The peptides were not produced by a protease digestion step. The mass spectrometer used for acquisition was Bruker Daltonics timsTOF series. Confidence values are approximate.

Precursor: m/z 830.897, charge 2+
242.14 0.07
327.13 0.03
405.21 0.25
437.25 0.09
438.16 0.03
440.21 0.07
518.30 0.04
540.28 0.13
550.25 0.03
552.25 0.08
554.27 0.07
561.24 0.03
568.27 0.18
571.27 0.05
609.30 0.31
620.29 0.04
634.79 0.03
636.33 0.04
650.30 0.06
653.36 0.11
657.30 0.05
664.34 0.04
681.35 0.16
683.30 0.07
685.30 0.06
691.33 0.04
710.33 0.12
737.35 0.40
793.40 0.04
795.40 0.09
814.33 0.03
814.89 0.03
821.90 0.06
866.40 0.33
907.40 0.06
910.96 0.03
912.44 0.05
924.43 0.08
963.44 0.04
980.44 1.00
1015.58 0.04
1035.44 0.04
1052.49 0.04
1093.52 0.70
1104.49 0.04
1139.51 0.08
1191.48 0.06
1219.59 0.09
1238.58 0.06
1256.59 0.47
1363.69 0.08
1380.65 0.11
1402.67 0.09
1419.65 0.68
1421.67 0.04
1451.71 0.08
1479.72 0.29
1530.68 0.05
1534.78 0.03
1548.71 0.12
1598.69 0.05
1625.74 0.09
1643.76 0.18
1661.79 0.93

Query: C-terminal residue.
Tyrosine [Y].

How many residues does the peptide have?
The peptide has 13 residues.

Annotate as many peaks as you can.
y3+ +RVY 437.25, y5+ +GD 609.30, y6+ +Q 737.35, y7+ +E 866.40, y8+ +N 980.44, y9+ +L 1093.52, y10+ +Y 1256.59, y11+ +Y 1419.65, y11++ 710.33, b2+ +LQ 242.14, b3+ +Y 405.21, b4+ +Y 568.27, b5+ +L 681.35, b6+ +N 795.40, b7+ +E 924.43, b8+ +Q 1052.49, b11+ +GDR 1380.65, b12+ +V 1479.72, y10-H2O+ 1238.58, y10-NH3++ 620.29, y12-NH3+ 1530.68, b5-NH3+ 664.34, b7-NH3+ 907.40, a4+ 540.28, a5+ 653.36, a12+ 1451.71, p-H2O++ 821.90, int. YY 327.13, int. YYL 440.21

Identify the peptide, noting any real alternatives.
LQYYLNEQGDRVY
Assignment confidence: 99%

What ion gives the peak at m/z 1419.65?
The m/z 1419.65 peak is y11+, meaning the last 11 residues (YYLNEQGDRVY), charge 1+.

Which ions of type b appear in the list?
b2, b3, b4, b5, b6, b7, b8, b11 and b12.

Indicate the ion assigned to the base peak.
At m/z 980.44 the ion is y8+, which denotes the last 8 residues (NEQGDRVY), charge 1+.

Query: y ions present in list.
y3, y5, y6, y7, y8, y9, y10 and y11.